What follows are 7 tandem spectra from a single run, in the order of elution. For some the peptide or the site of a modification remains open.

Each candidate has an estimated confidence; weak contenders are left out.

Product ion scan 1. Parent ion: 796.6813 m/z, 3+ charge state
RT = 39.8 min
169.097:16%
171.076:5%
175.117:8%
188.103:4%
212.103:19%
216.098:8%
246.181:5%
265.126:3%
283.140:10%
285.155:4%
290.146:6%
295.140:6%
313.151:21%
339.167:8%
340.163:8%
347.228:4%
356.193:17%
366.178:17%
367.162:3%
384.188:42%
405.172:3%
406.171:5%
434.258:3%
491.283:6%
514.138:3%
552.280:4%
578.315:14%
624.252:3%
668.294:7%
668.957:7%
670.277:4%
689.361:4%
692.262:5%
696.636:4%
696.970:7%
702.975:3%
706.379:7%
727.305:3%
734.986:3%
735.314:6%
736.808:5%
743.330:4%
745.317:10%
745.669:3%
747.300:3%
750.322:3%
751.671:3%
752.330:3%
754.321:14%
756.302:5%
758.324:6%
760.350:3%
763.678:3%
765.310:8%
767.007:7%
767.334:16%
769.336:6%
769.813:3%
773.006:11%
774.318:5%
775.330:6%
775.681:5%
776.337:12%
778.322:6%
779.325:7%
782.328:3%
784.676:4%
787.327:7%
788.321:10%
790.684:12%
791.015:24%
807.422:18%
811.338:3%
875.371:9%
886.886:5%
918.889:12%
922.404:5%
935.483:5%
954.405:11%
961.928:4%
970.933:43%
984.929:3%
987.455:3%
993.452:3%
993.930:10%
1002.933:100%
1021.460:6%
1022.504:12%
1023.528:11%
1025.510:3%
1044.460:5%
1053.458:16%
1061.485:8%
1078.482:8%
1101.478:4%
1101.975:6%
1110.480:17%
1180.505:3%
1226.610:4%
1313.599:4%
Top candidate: APNTPASGANGDGSM[+15.9949]SQTQSGSTVK and a sodium ion in place of a proton (+21.982 Da), position not fixed by the fragments
Confidence: 90%
Peak identities: 169.097 -> b2 | 188.103 -> NT-CO internal | 212.103 -> PN internal | 216.098 -> NT internal | 246.181 -> y2 | 265.126 -> b3-H2O | 283.140 -> b3 | 295.140 -> PNT-H2O internal | 313.151 -> PNT internal | 347.228 -> y3 | 356.193 -> a4 | 366.178 -> b4-H2O | 367.162 -> b4-NH3 | 384.188 -> b4 | 434.258 -> y4 | 491.283 -> y5 | 552.280 -> b6 | 578.315 -> y6 | 706.379 -> y7 | 745.317 -> y15-H2O++ | 754.321 -> y15++ | 773.006 -> y24+++ | 790.684 -> prec-H2O+++ | 791.015 -> prec-NH3+++ | 807.422 -> y8 | 811.338 -> y16++ | 875.371 -> y18++ | 886.886 -> y19-CH4SO++ | 918.889 -> y19++ | 922.404 -> y20-CH4SO++ | 935.483 -> y9 | 954.405 -> y20++ | 970.933 -> y21-CH4SO++ | 993.930 -> y21-H2O++ | 1002.933 -> y21++ | 1021.460 -> y22-CH4SO++ | 1022.504 -> y10 | 1044.460 -> y22-H2O++ | 1053.458 -> y22++ | 1078.482 -> y23-CH4SO++ | 1101.478 -> y23-H2O++ | 1101.975 -> y23-NH3++ | 1110.480 -> y23++ | 1313.599 -> y13

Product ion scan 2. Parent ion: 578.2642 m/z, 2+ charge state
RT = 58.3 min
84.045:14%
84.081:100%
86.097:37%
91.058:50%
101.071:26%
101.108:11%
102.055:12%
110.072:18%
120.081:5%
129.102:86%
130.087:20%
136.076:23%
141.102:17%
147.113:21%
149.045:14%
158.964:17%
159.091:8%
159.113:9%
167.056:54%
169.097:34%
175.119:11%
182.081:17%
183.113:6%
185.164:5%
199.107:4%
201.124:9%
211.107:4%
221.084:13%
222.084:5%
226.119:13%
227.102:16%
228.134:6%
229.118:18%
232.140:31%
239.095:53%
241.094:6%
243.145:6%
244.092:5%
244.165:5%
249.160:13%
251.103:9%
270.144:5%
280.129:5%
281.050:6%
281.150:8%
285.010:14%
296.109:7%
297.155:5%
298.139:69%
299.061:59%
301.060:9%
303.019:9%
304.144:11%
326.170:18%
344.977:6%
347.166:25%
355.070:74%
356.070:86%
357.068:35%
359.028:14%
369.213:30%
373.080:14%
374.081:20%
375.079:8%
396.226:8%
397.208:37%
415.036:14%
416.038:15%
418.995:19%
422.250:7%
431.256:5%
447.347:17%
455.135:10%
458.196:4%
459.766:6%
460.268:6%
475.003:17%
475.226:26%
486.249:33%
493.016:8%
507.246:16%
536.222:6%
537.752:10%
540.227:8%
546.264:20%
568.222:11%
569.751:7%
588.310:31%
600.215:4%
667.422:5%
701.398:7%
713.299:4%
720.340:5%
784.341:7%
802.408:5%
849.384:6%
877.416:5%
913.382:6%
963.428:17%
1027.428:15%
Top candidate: M[+15.9949]RC[+47.9847]ILQDGR
Confidence: 40%
Peak identities: 84.045 -> immonium Q-NH3 | 86.097 -> immonium L/I | 101.071 -> immonium Q | 175.119 -> y1 | 232.140 -> y2 | 304.144 -> b2 | 347.166 -> y3 | 455.135 -> b3 | 458.196 -> y4-NH3 | 475.226 -> y4 | 540.227 -> a4 | 546.264 -> prec-CH4SO++ | 568.222 -> b4 | 569.751 -> prec-NH3++ | 588.310 -> y5 | 701.398 -> y6

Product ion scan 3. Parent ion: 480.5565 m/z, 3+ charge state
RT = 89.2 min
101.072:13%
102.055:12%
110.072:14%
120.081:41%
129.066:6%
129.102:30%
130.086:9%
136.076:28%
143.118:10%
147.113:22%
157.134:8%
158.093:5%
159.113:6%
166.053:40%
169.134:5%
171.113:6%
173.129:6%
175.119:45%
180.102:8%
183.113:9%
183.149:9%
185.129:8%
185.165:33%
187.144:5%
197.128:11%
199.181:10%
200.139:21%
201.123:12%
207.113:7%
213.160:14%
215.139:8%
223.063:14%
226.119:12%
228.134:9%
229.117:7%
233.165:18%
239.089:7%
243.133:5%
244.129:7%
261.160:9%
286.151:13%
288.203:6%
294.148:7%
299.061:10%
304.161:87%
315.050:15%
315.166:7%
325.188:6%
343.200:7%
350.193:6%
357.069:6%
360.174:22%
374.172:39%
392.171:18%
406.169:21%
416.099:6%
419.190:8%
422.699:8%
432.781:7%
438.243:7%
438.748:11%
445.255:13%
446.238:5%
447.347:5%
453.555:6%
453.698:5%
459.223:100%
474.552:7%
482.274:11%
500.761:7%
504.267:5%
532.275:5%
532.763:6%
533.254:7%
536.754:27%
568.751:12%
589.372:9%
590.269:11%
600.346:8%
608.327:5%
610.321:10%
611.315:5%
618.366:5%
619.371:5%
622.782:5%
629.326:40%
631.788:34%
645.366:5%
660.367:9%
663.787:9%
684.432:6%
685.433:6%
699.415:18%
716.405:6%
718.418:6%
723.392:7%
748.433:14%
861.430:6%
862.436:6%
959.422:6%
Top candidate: IM[+15.9949]NVIGEPIDER and a calcium ion in place of two protons (+37.947 Da), position not fixed by the fragments
Confidence: 90%
Peak identities: 102.055 -> immonium E | 158.093 -> y1-NH3 | 175.119 -> y1 | 197.128 -> b2-CH4SO | 286.151 -> y2-H2O | 304.161 -> y2 | 315.166 -> y5++ | 419.190 -> y3 | 459.223 -> prec-CH4SO+++ | 474.552 -> prec-H2O+++ | 532.275 -> y4 | 533.254 -> y9++ | 590.269 -> y10++ | 611.315 -> y5-H2O | 629.326 -> y5 | 631.788 -> y11-CH4SO++ | 663.787 -> y11++

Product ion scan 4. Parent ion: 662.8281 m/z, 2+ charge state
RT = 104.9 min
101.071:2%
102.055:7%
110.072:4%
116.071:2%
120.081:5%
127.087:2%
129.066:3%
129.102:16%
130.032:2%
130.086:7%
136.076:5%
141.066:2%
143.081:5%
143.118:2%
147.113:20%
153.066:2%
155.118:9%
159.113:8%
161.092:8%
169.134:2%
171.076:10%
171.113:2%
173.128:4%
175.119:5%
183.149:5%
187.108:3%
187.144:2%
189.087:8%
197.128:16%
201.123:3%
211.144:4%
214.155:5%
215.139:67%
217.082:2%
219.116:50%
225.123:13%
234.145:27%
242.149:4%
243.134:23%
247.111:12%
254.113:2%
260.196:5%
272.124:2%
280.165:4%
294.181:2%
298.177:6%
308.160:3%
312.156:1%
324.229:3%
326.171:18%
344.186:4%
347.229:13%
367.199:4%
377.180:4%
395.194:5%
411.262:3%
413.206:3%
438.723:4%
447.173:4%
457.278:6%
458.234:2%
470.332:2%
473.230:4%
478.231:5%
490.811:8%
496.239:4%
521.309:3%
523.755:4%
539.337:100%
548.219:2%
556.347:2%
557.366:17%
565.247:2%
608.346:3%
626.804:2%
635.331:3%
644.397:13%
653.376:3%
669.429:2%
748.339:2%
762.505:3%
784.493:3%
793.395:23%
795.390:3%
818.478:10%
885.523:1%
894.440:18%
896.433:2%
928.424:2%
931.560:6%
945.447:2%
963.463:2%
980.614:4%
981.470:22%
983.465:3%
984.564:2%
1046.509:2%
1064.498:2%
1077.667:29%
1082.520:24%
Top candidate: ELTSTC[+45.9877]SPIISK
Confidence: 99%
Formula: C55H97N13O20S2
Peak identities: 102.055 -> a1 | 129.102 -> y1-H2O | 130.086 -> y1-NH3 | 147.113 -> y1 | 215.139 -> a2 | 225.123 -> b2-H2O | 234.145 -> y2 | 243.134 -> b2 | 280.165 -> SPI-H2O internal | 298.177 -> SPI internal | 324.229 -> PII internal | 326.171 -> b3-H2O | 347.229 -> y3 | 411.262 -> SPII internal | 413.206 -> b4-H2O | 438.723 -> y8-H2O++ | 447.173 -> C[+45.9877]SPI internal | 557.366 -> y5 | 644.397 -> y6 | 793.395 -> y7 | 894.440 -> y8 | 963.463 -> y9-H2O | 981.470 -> y9 | 1082.520 -> y10

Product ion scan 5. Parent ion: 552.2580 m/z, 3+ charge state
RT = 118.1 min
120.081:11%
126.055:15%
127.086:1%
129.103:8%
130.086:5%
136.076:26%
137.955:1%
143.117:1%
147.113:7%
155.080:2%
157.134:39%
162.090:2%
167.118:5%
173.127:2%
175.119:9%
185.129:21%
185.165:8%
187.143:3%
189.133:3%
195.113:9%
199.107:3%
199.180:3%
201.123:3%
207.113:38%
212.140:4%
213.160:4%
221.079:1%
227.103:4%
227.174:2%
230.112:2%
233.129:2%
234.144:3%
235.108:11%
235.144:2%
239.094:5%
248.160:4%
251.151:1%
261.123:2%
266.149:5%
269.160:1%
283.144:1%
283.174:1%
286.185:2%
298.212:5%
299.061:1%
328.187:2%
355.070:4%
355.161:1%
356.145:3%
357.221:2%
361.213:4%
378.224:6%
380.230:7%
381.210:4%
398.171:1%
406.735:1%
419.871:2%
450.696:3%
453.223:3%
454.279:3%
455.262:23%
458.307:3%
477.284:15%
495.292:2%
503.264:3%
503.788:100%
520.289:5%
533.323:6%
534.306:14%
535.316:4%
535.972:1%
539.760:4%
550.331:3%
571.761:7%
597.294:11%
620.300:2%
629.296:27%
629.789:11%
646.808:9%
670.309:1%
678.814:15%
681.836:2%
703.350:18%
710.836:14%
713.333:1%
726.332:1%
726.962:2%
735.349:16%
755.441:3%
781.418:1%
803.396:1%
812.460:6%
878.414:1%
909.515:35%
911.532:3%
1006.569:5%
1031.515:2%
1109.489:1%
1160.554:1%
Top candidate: SFYPEEVSSM[+15.9949]VLTK plus a sodium ion in place of a proton (+21.982 Da), site not determined
Confidence: 35%
Peak identities: 120.081 -> immonium F | 129.103 -> y1-H2O | 130.086 -> y1-NH3 | 136.076 -> immonium Y | 147.113 -> y1 | 207.113 -> a2 | 235.108 -> b2 | 248.160 -> y2 | 398.171 -> b3 | 419.871 -> y11+++ | 620.300 -> y11-H2O++ | 710.836 -> y12++ | 781.418 -> y7 | 1031.515 -> y9 | 1160.554 -> y10

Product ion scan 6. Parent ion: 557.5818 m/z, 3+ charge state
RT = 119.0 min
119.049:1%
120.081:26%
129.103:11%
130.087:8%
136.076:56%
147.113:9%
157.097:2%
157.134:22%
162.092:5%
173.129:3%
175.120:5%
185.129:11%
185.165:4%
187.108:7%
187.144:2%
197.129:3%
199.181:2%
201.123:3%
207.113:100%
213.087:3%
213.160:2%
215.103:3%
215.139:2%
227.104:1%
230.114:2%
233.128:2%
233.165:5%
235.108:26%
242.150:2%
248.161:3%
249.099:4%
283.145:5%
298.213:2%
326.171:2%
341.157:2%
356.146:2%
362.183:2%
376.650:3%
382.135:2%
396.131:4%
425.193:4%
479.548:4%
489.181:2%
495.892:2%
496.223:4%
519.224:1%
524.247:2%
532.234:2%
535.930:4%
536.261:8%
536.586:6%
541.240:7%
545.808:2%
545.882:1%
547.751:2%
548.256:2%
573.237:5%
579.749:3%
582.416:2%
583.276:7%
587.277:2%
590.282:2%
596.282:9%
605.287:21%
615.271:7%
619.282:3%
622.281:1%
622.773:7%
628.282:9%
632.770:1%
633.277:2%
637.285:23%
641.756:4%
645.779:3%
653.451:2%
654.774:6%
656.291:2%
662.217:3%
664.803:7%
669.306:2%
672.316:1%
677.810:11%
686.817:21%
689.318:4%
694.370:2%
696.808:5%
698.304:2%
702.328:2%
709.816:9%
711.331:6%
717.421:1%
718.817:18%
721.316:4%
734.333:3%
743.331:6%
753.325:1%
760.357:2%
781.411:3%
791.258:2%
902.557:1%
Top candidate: SFYPEEVSSM[+15.9949]VLTK + a calcium ion in place of two protons (+37.947 Da) (site open)
Confidence: 90%
Peak identities: 120.081 -> immonium F | 129.103 -> y1-H2O | 130.087 -> y1-NH3 | 136.076 -> immonium Y | 147.113 -> y1 | 185.165 -> VL-CO internal | 187.108 -> VS internal | 187.144 -> LT-CO internal | 197.129 -> LT-H2O internal | 207.113 -> a2 | 213.160 -> VL internal | 215.139 -> LT internal | 227.104 -> PE internal | 235.108 -> b2 | 248.161 -> y2 | 425.193 -> y11+++ | 479.548 -> y12+++ | 524.247 -> y9++ | 579.749 -> y10-H2O++ | 605.287 -> y11-CH4SO++ | 628.282 -> y11-H2O++ | 637.285 -> y11++ | 686.817 -> y12-CH4SO++ | 694.370 -> y6 | 709.816 -> y12-H2O++ | 718.817 -> y12++ | 781.411 -> y7 | 791.258 -> b6

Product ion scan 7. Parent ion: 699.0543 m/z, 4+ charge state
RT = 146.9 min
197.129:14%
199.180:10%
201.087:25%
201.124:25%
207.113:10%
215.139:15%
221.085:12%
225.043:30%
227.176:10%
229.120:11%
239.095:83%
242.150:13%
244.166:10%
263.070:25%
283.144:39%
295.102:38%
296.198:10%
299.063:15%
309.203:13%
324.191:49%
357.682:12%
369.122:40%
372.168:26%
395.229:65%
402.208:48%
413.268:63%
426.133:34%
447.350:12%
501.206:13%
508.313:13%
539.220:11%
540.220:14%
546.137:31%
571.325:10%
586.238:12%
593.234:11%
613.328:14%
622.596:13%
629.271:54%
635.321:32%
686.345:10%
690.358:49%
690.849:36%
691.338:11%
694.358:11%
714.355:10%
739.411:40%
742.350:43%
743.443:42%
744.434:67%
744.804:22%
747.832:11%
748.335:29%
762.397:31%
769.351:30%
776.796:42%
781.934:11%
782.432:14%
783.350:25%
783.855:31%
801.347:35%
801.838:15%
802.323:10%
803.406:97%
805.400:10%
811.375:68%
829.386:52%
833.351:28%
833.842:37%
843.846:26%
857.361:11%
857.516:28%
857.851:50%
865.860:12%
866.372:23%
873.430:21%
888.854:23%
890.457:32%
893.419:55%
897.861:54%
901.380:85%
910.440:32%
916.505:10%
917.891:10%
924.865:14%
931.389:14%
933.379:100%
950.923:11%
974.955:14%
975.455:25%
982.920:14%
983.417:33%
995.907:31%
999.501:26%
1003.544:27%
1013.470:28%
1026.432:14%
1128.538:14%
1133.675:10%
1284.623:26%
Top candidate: unidentified

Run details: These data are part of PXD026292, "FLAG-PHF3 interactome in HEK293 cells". Origin (species): Homo sapiens. Experimental condition: strain: HEK293T; material: cells (anti-FLAG immunoprecipitate); time: 48 h after transfection. Proteolysis: trypsin. Recorded with HCD fragmentation (instrument: Q Exactive).